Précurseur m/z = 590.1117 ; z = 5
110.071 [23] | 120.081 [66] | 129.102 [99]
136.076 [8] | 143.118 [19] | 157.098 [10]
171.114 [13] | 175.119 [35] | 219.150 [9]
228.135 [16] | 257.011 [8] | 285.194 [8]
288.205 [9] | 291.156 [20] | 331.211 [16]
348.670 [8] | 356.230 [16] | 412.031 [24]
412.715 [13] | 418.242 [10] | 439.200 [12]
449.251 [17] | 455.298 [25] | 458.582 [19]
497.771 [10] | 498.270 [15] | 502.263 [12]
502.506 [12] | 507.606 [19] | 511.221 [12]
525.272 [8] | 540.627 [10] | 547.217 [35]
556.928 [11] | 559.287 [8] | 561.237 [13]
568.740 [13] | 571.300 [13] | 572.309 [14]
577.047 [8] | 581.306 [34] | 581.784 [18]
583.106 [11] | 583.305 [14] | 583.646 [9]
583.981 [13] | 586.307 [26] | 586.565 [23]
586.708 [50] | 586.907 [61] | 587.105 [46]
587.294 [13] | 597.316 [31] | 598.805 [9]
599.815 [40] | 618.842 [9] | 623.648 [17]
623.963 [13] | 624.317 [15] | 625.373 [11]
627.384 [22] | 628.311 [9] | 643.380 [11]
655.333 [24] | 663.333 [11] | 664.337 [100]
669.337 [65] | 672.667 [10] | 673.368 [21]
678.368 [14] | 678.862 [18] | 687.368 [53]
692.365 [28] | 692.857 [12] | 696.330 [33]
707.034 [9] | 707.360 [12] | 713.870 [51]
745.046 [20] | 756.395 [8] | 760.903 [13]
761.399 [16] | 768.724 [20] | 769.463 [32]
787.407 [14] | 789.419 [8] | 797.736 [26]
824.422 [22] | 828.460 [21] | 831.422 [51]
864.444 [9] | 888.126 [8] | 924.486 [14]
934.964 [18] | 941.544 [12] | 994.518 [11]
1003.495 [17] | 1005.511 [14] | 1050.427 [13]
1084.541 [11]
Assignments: 175.12 is y1 +R | 418.24 is y3 +KD | 581.31 is y4 +Y | 291.16 is y4 2+ | 696.33 is y5 +D | 348.67 is y5 2+ | 824.42 is y6 +K | 412.72 is y6 2+ | 497.77 is y8 2+ +GI | 571.30 is y9 2+ +F | 599.82 is y10 2+ +G | 664.34 is y11 2+ +E | 713.87 is y12 2+ +V | 787.41 is y13 2+ +F | 525.27 is y13 3+ | 934.96 is y16 2+ +GTH | 623.65 is y16 3+ | 1003.50 is y17 2+ +H | 669.34 is y17 3+ | 707.03 is y18 3+ +I | 745.05 is y19 3+ +N | 768.72 is y20 3+ +A | 797.74 is y21 3+ +S | 831.42 is y22 3+ +T | 864.44 is y23 3+ +V | 888.13 is y24 3+ +A | 285.19 is b3 +KGV | 356.23 is b4 +A | 455.30 is b5 +V | 643.38 is b7 +TS | 828.46 is b9 +AN | 941.54 is b10 +I | 618.84 is b13 2+ +HGT | 687.37 is b14 2+ +H | 458.58 is b14 3+ | 760.90 is b15 2+ +F | 507.61 is b15 3+ | 540.63 is b16 3+ +V | 583.65 is b17 3+ +E | 1005.51 is b20 2+ +GFG | 789.42 is b23 3+ +IKD | 655.33 is y11-H2O 2+ | 219.15 is b5-H2O 2+ | 625.37 is b7-H2O | 678.37 is b14-H2O 2+ | 678.86 is b14-NH3 2+ | 586.71 is prec-NH3 5+ | 129.10 is internal-GV-CO | 143.12 is internal-VA-CO | 157.10 is internal-GV | 171.11 is internal-VA | 228.14 is internal-NI | 110.07 is H immonium | 120.08 is F immonium | 136.08 is Y immonium | 583.98 is b17 3+ M+1 | 586.91 is prec-NH3 5+ M+1 | 587.11 is prec-NH3 5+ M+2 | 761.40 is b15 2+ M+1
Ranking: {"KGVAVTSANIHGTHFVEGFGIKDYKDR": "99%"}
Modified residues: none; Elemental formula: C132H204N38O39; Theoretical neutral mass: 2945.5148 Da; Precursor mass error: +2.5 ppm; Explained intensity: 70%; Backbone bonds with an ion: 22 of 26; Taxon: Methanococcus maripaludis; Order taken from the database: K1-V3, G12-T13, K25-D26

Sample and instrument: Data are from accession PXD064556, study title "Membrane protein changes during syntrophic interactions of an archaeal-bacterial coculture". Species in the dataset: Nitratidesulfovibrio vulgaris str. Hildenborough and Methanococcus maripaludis S2. Experimental condition: treatment: monoculture; material: whole cells; medium: CCMA medium, anaerobic, 37 °C; time: stationary phase. Enzyme: trypsin. MS instrument: Orbitrap Exploris 480 | fragmentation: HCD.